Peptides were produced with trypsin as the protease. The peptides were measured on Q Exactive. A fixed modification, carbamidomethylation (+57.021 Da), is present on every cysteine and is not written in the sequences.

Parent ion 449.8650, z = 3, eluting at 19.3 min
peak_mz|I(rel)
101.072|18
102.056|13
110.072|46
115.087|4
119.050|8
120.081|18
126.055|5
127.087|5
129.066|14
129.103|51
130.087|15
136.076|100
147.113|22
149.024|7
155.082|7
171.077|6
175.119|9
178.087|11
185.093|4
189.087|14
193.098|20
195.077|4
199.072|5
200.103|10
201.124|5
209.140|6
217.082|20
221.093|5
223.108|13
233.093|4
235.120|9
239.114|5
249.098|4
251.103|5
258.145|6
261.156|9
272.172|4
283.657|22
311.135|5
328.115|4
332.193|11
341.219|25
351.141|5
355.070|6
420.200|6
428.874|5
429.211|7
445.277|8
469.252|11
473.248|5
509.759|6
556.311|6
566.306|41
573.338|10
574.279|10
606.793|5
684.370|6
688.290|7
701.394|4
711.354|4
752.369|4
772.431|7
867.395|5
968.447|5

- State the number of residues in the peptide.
  A total of 12 residues.

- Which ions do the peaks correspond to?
  147.11 y1
332.19 y3
469.25 y4
566.31 y5
283.66 y5 2+
752.37 y7
867.40 y8
968.45 y9
251.10 b2
129.10 y1-H2O
130.09 y1-NH3
201.12 y2-NH3
233.09 b2-H2O
223.11 a2
189.09 internal-SE-CO
199.07 internal-SE-H2O
217.08 internal-SE
235.12 internal-PH
420.20 internal-PHNA
102.06 immonium E
110.07 immonium H
136.08 immonium Y

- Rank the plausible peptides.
  YSETDADPHNAK
Match confidence: 99%
Could also be: -

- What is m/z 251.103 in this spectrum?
  m/z 251.103 is due to b2, that is, the first 2 residues (YS), charge 1+.

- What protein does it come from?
  stearoyl-CoA 9-desaturase (SCD1b, J7HGT0), residues 139 to 150 (shared; other genes: 1).